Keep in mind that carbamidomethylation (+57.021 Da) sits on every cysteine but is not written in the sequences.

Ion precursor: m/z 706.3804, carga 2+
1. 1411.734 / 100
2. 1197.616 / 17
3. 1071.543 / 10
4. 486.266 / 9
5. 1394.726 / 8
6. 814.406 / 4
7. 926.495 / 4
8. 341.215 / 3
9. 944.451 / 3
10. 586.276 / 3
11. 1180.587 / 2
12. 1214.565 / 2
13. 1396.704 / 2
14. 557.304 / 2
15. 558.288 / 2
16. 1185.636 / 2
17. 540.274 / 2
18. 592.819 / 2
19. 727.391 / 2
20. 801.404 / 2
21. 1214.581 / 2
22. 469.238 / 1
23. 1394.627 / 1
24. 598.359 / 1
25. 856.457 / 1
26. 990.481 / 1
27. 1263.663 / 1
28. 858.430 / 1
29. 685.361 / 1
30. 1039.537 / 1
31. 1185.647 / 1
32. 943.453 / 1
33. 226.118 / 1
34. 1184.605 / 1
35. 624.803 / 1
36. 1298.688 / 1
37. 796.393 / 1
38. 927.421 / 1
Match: NLLKEEQAPQNK (firm)
Mods: none
Elemental formula: C60H102N18O21
Precursor mass error: -0.3 ppm
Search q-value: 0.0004
Measured neutral mass: 1410.746 Da
Specificity: one end was not made by the enzyme
Order taken from the database: N1-L2, P9-K12
Fragment assignments: 486.266: y4, 557.304: y5, 685.361: y6, 814.406: y7, 943.453: y8, 1071.543: y9, 1184.605: y10, 592.819: y10++, 341.215: b3, 598.359: b5, 727.391: b6, 926.495: b8, 469.238: y4-NH3, 540.274: y5-NH3, 796.393: y7-H2O, 624.803: b11-NH3++

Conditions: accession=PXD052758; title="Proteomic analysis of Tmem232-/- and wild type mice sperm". Material from Mus musculus was analysed. Sample conditions: material: sperm from caudal epididymis; time: 8 weeks old; multiplexed genotypes: Tmem232 knockout and wild type. Enzyme: trypsin. Measurements were performed with timsTOF Pro as the instrument. Peaks come from MaxQuant's processed lists, in which most multiply charged fragments are given as 1+.